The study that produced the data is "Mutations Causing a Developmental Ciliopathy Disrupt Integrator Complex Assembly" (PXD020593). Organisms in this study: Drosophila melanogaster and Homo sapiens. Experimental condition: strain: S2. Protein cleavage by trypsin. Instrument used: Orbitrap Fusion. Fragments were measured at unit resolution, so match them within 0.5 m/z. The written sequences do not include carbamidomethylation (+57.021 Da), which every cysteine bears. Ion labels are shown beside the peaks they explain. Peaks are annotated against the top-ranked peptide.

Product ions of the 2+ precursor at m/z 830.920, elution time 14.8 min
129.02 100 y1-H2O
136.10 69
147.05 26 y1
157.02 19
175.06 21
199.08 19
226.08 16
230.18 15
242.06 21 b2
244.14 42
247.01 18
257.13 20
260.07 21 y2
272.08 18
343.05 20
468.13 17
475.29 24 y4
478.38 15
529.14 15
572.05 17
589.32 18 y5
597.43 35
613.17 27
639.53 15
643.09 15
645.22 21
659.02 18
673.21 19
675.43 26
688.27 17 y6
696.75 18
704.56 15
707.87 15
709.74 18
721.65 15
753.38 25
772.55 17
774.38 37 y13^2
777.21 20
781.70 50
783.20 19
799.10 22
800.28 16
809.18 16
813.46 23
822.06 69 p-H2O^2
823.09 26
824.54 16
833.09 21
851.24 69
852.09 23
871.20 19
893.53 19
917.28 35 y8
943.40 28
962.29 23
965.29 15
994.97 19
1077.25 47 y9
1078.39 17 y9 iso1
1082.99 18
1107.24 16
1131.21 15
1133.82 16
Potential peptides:
- IKDNLCNDVNSQIK - near certain
Cleavages seen: 9 of 13; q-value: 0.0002; From protein: Syndapin, isoform C (Synd, A0A0B4KH28); Position in protein: 99-112; Organism: Drosophila melanogaster; Measured neutral mass: 1659.825 Da